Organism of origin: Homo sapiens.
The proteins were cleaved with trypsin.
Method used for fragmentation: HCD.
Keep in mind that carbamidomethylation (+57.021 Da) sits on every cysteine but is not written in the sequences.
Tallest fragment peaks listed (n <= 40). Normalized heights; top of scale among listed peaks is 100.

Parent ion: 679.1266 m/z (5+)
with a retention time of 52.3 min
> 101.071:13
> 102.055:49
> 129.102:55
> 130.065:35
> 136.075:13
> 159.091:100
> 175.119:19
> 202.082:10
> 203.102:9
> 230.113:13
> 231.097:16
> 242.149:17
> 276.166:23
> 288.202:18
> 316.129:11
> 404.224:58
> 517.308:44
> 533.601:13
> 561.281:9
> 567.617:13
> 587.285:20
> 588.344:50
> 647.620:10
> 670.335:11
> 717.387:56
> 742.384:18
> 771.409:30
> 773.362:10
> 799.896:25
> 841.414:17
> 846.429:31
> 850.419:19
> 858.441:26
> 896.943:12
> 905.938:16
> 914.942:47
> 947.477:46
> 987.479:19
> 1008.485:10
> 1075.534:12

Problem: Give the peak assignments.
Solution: y1 +R at 175.119, y2 +T at 276.166, y3 +Q at 404.224, y4 +I at 517.308, y5 +A at 588.344, y6 +E at 717.387, y7 +E at 846.429, y8 +T at 947.477, y9 +Q at 1075.534, b2(2+) +KK at 129.102, b13(2+) at 742.384, b14(2+) +D at 799.896, b14(3+) at 533.601, b15(2+) +T at 850.419, b16(2+) +E at 914.942, y13-H2O(2+) at 773.362, b15-H2O(2+) at 841.414, b16-H2O(2+) at 905.938, int SN at 202.082, int TE-CO at 203.102, int TQ at 230.113, int TE at 231.097, int IQ at 242.149, int EW at 316.129, imm(Q) at 101.071, imm(E) at 102.055, imm(W) at 159.091

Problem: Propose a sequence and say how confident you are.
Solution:
* KKEIEESKEPGVEDTEWSNTQTEEAIQTR, 0.99

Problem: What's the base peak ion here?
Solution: The peak at m/z 159.091 comes from imm(W), that is, the immonium ion of tryptophan.

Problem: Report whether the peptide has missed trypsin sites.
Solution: 3 in total, after K1, K2 and K8.